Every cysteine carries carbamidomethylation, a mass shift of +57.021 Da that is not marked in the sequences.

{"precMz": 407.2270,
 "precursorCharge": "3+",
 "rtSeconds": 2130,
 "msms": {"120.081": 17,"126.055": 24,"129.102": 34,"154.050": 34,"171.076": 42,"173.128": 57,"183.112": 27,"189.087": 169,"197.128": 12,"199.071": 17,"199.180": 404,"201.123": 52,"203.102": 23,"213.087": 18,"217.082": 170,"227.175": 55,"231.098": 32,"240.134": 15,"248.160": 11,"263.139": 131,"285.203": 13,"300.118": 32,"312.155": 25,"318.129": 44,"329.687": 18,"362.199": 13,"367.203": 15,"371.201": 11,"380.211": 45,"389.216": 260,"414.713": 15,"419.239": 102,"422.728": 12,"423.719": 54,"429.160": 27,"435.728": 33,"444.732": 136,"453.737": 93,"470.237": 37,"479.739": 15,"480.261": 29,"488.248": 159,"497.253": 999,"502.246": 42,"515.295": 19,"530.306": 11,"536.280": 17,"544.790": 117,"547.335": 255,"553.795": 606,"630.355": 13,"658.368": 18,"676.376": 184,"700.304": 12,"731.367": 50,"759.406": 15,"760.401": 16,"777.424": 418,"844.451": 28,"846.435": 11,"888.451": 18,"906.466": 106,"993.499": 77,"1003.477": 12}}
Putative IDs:
1. LLSETEKRPF	99%
Modifications: none
Intensity explained: 88%
From protein: Transcription factor SOX-2 (SOX2, P48431)
Residues: 81-90
Species: Homo sapiens
Observed mass: 1218.659 Da
Peaks accounted for: y2 +PF at 263.139 | y3 +R at 419.239 | y4 +K at 547.335 | y5 +E at 676.376 | y6 +T at 777.424 | y6 2+ at 389.216 | y7 +E at 906.466 | y7 2+ at 453.737 | y8 +S at 993.499 | y8 2+ at 497.253 | y9 2+ +L at 553.795 | b2 +LL at 227.175 | y4-NH3 at 530.306 | y5-H2O at 658.368 | y5-H2O 2+ at 329.687 | y6-NH3 at 760.401 | y6-H2O 2+ at 380.211 | y7-H2O at 888.451 | y7-H2O 2+ at 444.732 | y8-H2O 2+ at 488.248 | y9-H2O 2+ at 544.790 | a2 at 199.180 | int LS-CO at 173.128 | int LS-H2O at 183.112 | int SE-CO at 189.087 | int SE-H2O at 199.071 | int LS at 201.123 | int ET-CO at 203.102 | int ET-H2O at 213.087 | int SE at 217.082 | int ET at 231.098 | int KR at 285.203 | int SET-H2O at 300.118 | int SET at 318.129 | int TEKR at 515.295 | immonium F at 120.081

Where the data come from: This sample is of Homo sapiens origin. Method used for fragmentation: HCD.